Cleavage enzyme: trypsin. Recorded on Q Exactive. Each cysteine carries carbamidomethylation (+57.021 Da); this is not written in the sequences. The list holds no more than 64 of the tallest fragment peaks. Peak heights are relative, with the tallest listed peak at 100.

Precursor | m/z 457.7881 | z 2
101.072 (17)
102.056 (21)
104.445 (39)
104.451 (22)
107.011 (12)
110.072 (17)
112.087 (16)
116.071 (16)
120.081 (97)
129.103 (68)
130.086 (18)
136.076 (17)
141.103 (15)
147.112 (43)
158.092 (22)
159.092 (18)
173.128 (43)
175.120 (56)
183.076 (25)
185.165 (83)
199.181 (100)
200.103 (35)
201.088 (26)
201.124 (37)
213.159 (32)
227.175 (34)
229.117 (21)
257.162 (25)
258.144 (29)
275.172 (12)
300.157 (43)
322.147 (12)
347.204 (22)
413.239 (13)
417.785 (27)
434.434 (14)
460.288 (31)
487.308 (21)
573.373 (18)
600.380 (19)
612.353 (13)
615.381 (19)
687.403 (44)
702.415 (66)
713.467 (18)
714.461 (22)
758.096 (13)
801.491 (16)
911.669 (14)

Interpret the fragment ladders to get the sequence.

Neutral precursor mass: 913.562 Da, from m/z 457.7881 at charge 2+.

y ladder as read from the C-terminus, with water plus a proton (19.018) as the base:
y1 175.120: +156.102 = R
y3 347.204: +172.084 = a gap that may be A + T (this step gives no order)
y4 460.288: +113.084 = L/I
y5 573.373: +113.085 = L/I
y6 702.415: +129.042 = E
y7 801.491: +99.076 = V
How far from the last y ion to MH+? 113.08 = L/I

Sequence with mass gaps: LVELL{172.084}R. Leu and Ile weigh the same, so both are written L.

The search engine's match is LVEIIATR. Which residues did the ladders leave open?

The gap of 172.084 is AT, calculated 172.085.
The whole peptide comes to 913.560 Da, against 913.562 measured.

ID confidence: confident, 99%
What each peak is: 102.056 (imm. E) | 112.087 (imm. R-17) | 158.092 (y1-17) | 175.120 (y1) | 185.165 (a2) | 213.159 (b2) | 347.204 (y3) | 460.288 (y4) | 573.373 (y5) | 702.415 (y6) | 801.491 (y7)